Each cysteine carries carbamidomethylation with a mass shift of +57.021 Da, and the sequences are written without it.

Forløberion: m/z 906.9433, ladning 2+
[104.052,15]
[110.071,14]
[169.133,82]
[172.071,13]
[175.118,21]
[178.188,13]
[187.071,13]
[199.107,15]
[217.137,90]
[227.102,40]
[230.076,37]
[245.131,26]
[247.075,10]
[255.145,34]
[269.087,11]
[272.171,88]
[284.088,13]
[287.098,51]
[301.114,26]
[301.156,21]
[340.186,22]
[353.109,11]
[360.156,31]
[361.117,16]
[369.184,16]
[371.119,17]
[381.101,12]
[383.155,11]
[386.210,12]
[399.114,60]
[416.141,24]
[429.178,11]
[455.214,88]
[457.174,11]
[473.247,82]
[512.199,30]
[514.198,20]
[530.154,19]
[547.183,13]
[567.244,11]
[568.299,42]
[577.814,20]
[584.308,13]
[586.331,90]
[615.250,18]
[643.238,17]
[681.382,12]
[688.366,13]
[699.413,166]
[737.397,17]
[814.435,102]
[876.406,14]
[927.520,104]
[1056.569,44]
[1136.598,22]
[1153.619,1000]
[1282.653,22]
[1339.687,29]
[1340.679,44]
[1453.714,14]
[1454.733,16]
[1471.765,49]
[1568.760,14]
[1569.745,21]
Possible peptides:
* LMDNGEPELDIISNPR 99%
Mods: none; Formula: C76H125N21O28S; Measured neutral mass: 1811.872 Da; Order taken from the database: L1-M2
Peak labels: M immonium 104.05, internal-NG 172.07, y1 175.12, internal-GE 187.07, internal-EP-CO 199.11, a2 217.14, internal-EP 227.10, internal-DN 230.08, b2 245.13, internal-MD 247.08, y2-NH3 255.15, y2 272.17, internal-DNG 287.10, internal-NGE 301.11, internal-PEL 340.19, b3 360.16, internal-MDN 361.12, y3-NH3 369.18, y3 386.21, internal-DNGE 416.14, internal-PELD 455.21, b4-NH3 457.17, y4 473.25, b5-NH3 514.20, y10-H2O++ 568.30, y5 586.33, b6-NH3 643.24, internal-PELDII 681.38, y6 699.41, y7 814.44, y8 927.52, y9 1056.57, y10-NH3 1136.60, y10 1153.62, y11 1282.65, y12 1339.69, y12 isotope 1340.68, y13 1453.71, y14 1568.76

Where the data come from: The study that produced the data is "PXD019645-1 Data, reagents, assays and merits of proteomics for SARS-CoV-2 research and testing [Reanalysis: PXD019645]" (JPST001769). The digestion used trypsin. MS/MS acquired on Orbitrap Fusion Lumos.